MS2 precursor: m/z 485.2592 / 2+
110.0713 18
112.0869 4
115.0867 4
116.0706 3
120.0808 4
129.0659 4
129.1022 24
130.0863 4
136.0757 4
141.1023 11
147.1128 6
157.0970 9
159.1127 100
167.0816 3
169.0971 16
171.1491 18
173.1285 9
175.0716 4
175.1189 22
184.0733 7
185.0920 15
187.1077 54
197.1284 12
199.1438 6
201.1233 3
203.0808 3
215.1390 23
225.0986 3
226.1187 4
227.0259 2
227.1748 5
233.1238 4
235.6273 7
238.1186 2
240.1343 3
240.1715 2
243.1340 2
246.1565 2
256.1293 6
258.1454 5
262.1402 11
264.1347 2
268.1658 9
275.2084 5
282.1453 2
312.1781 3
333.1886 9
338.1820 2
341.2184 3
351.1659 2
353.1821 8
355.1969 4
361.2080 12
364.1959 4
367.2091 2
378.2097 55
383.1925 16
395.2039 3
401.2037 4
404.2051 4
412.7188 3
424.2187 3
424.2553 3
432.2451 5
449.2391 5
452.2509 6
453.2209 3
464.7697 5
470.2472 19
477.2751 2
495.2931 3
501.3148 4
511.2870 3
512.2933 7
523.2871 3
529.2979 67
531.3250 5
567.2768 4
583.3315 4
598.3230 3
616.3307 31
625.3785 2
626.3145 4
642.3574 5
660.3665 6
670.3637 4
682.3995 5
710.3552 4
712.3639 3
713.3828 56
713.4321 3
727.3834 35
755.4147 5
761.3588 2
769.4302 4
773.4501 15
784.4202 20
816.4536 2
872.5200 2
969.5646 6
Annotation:
imm. H: 110.0713
imm. R-NH3: 112.0869
y1: 175.1189
a2: 215.1390
y4^2+: 235.6273
b2: 243.1340
y2: 246.1565
b3-H2O: 282.1453
y3: 333.1886
y7^2+: 364.1959
y4-NH3: 453.2209
y4: 470.2472
y5: 583.3315
y6: 670.3637
y7-NH3: 710.3552
y7: 727.3834
Candidate sequences:
  EIGSIHSAR: secure
Modified residues: none
Theoretical neutral mass: 968.5039 Da
Share of listed intensity explained: 17%
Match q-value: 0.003
Protein match: Phosphofurin acidic cluster sorting protein 2 (PACS2, Q86VP3)
Position in protein: 334-342
Species: Homo sapiens
Looks chimeric with: SVAPSPAVDK (2+, m/z 485.76): y1 147.1128, b2 187.1077, b3 258.1454, y2 262.1402, b4 355.1969, y3 361.2080, y4 432.2451, y5 529.2979, y6 616.3307, y7 713.3828, y8 784.4202

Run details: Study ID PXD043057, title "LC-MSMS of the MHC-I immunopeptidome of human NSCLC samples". Derived from Homo sapiens. Sample details: material: lung tumor tissue; clinical group: non-small cell lung carcinoma; extract: MHC class I immunoprecipitation (W6/32), eluted peptides. Prep note: protease digestion skipped. MS/MS acquired on orbitrap.